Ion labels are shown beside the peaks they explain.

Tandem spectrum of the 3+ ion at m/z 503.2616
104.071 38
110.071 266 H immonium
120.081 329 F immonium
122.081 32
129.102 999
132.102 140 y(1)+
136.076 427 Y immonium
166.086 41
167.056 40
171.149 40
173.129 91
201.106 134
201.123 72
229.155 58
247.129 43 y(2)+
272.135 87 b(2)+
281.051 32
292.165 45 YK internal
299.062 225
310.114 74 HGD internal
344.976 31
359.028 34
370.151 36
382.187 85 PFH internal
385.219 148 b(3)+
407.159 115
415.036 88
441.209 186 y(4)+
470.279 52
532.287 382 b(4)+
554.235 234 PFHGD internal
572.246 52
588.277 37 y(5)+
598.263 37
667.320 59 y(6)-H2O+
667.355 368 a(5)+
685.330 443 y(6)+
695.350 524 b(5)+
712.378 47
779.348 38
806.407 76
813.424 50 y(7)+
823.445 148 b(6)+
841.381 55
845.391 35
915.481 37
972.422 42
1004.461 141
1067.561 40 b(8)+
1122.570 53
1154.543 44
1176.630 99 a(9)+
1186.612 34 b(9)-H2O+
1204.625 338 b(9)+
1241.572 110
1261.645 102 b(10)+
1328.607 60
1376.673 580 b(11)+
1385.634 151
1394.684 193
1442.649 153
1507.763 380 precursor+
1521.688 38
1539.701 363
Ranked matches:
  RDIFYKPFHGDI, near certain
Modifications: none
Bonds covered: 10 of 11
Source protein: Plexin-B2 (PLXNB2, O15031)
Residues: 338-349
Protein's organism: Homo sapiens
Precursor neutral mass: 1506.763 Da
Residues whose order the peaks leave open: R1-D2

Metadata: The study covers Homo sapiens and Human immunodeficiency virus 1. Take into account that no protease digestion was applied to these peptides. Acquisition instrument: Q Exactive HF.